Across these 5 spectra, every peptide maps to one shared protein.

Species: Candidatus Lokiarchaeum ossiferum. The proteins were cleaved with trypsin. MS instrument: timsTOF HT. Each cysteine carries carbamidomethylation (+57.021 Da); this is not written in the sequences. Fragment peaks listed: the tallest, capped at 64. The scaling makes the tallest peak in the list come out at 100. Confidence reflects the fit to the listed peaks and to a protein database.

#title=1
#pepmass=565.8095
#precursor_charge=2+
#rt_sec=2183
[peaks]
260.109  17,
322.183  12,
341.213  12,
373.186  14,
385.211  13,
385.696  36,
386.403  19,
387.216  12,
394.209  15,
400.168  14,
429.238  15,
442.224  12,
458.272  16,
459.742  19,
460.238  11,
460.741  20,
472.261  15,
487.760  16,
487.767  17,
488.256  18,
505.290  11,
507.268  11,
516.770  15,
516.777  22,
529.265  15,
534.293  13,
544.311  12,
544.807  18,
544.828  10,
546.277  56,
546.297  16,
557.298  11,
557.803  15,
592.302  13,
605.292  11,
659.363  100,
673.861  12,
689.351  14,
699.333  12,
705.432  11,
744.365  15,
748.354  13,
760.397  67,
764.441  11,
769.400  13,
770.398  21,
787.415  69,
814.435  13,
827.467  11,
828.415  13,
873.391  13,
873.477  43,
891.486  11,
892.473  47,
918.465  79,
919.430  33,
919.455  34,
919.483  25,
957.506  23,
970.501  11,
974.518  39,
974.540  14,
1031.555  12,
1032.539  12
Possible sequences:
  VLMQISHFR, 99%
Interpreted peaks: 322.18 (y2); 385.21 (y6-H2O++); 385.70 (y6-NH3++); 394.21 (y6++); 442.22 (y3-NH3); 459.74 (y7++); 472.26 (b4); 507.27 (y8-H2O++); 546.28 (y4); 557.30 (prec-NH3++); 557.80 (prec-NH3++ iso1); 659.36 (y5); 769.40 (y6-H2O); 770.40 (y6-NH3); 787.42 (y6); 918.47 (y7); 1031.56 (y8)

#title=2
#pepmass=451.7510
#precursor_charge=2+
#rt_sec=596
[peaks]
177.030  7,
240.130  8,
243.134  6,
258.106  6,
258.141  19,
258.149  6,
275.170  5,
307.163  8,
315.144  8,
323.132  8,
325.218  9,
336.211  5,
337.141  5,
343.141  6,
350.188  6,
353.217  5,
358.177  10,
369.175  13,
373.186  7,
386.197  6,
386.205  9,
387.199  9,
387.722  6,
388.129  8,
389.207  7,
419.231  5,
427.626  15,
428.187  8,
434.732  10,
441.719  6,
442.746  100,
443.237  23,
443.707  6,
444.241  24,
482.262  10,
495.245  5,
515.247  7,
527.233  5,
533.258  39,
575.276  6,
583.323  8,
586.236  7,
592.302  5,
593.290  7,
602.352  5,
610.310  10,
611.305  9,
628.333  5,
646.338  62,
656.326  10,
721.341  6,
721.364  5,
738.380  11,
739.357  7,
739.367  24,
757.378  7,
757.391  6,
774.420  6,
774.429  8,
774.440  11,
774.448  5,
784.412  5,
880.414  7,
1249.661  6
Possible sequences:
  QKLEEQK, 95%
Interpreted peaks: 243.13 (internal LE); 258.14 (y2-NH3); 275.17 (y2); 353.22 (b3-NH3); 386.21 (y3-H2O); 387.72 (y6++); 442.75 (prec-H2O++); 443.24 (prec-NH3++); 482.26 (b4-NH3); 515.25 (y4-H2O); 533.26 (y4); 610.31 (b5-H2O); 611.31 (b5-NH3); 628.33 (b5); 646.34 (y5); 738.38 (b6-H2O); 739.37 (b6-NH3); 774.44 (y6)

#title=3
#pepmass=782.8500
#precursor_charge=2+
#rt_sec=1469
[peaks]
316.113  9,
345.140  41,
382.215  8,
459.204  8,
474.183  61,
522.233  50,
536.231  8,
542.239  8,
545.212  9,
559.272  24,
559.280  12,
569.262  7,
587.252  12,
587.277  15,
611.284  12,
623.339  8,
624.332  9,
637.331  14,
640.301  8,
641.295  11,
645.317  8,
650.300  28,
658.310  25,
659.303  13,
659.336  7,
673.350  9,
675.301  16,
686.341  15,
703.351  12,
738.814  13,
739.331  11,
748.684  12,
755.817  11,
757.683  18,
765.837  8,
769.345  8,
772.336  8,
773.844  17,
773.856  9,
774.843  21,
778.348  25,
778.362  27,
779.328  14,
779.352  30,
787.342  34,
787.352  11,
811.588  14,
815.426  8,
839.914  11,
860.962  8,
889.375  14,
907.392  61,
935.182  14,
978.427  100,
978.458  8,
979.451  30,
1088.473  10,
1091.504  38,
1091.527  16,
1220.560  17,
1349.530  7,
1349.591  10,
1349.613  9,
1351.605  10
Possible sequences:
  SQEELAEQQSMER, 99%
Interpreted peaks: 345.14 (b3); 474.18 (b4); 522.23 (y4); 569.26 (b5-H2O); 658.31 (b6); 675.30 (y11++); 739.33 (y12++); 773.84 (prec-H2O++); 778.35 (y6); 787.35 (b7); 889.38 (y7-H2O); 907.39 (y7); 978.43 (y8); 1091.50 (y9); 1220.56 (y10); 1349.59 (y11)

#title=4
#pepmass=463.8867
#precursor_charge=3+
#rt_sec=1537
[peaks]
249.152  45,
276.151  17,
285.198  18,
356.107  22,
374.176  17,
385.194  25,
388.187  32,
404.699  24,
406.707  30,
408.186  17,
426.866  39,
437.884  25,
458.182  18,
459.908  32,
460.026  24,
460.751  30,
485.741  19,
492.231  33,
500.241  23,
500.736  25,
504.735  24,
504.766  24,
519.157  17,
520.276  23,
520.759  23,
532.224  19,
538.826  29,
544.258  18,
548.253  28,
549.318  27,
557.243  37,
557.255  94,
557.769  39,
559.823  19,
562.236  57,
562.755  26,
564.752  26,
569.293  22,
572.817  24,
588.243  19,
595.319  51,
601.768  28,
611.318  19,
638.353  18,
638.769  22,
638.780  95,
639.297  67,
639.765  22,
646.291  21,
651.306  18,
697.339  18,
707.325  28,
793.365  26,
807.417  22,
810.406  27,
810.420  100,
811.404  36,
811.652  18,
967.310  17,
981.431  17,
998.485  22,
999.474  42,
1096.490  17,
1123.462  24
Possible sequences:
  LYDGMNTYREK, 99%
Interpreted peaks: 276.15 (y2); 374.18 (b3-H2O); 548.25 (y9-H2O++); 557.26 (y9++); 562.24 (b5-H2O); 595.32 (y4); 638.78 (y10++); 810.41 (y6); 981.43 (y8-NH3); 998.49 (y8); 1096.49 (b9-H2O)

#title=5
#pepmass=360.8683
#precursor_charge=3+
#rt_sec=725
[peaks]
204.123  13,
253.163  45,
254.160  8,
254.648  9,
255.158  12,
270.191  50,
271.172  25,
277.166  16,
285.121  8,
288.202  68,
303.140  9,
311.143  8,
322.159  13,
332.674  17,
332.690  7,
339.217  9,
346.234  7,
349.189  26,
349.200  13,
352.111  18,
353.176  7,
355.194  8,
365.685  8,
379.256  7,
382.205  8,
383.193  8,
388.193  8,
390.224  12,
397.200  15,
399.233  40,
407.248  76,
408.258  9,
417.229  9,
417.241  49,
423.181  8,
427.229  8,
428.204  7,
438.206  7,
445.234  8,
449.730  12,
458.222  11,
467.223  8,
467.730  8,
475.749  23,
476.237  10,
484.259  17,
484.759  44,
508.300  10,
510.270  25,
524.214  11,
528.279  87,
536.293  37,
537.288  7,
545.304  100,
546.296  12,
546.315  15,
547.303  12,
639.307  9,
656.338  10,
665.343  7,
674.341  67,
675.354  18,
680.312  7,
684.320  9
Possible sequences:
  LRHEQELR, 99%
Interpreted peaks: 253.16 (b2-NH3); 270.19 (b2); 271.17 (y2-NH3); 288.20 (y2); 332.67 (b5++); 355.19 (prec-NH3+++); 379.26 (a3); 388.19 (b6-H2O++); 390.22 (b3-NH3); 397.20 (b6++); 399.23 (y3-H2O); 407.25 (b3); 417.24 (y3); 445.23 (b7-NH3++); 475.75 (y7-NH3++); 484.26 (y7++); 508.30 (a4); 528.28 (y4-NH3); 536.29 (b4); 545.30 (y4); 656.34 (y5-H2O); 674.34 (y5)

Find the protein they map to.
Tetratricopeptide repeat protein (NEF87_004034, A0ABY6HYW2).